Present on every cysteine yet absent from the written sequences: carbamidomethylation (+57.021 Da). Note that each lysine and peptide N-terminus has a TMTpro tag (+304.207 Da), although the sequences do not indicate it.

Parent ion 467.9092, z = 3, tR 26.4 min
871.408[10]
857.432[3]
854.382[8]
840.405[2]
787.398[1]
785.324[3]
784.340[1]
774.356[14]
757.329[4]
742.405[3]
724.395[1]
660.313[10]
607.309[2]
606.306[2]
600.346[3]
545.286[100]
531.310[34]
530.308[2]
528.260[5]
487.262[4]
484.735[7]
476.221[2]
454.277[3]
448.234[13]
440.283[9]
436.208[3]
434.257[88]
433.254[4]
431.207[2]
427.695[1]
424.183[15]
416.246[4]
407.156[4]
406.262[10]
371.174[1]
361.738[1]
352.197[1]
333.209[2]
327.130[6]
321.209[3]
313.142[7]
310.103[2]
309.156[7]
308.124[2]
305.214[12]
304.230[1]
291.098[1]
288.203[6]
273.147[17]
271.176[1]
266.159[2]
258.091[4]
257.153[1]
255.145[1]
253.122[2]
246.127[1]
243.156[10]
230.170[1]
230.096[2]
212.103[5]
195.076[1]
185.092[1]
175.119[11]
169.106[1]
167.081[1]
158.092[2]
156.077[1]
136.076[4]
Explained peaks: 158.092 y1-NH3, 175.119 y1, 212.103 internal PN, 230.096 internal PC-CO, 258.091 internal PC, 271.176 y2-NH3, 273.147 y4++, 288.203 y2, 305.214 cleaved tag, 309.156 internal PPN, 327.130 internal PND, 371.174 internal PCL, 406.262 a1, 424.183 internal PPND, 427.695 y7-NH3++, 431.207 y3-NH3, 434.257 b1, 436.208 y7++, 448.234 y3, 476.221 y8-NH3++, 484.735 y8++, 528.260 y4-NH3, 531.310 b2, 545.286 y4, 660.313 y5, 724.395 b4-H2O, 742.405 b4, 757.329 y6-NH3, 774.356 y6, 840.405 b5-NH3, 854.382 y7-NH3, 857.432 b5, 871.408 y7
Possible sequences:
1) EPPNDPCLR | very high, 99%
Mods: only the fixed ones
Molecular formula: C53[13C]7H97N15[15N]2O19S
Calculated monoisotopic mass: 1400.7043 Da
Matched intensity: 82%
From protein: Cytoplasmic FMR1-interacting protein 2 (Cyfip2, Q5SQX6)
Position in protein: 525-533
Precursor neutral mass: 1400.706 Da
Stretches of unproven order: none

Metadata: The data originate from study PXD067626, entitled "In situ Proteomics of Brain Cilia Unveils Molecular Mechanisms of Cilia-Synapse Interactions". Biological source: Mus musculus. Sample conditions: extract: streptavidin-enriched biotinylated proteins; fraction: fraction 2. Cleavage enzyme: trypsin. Fragmented using HCD.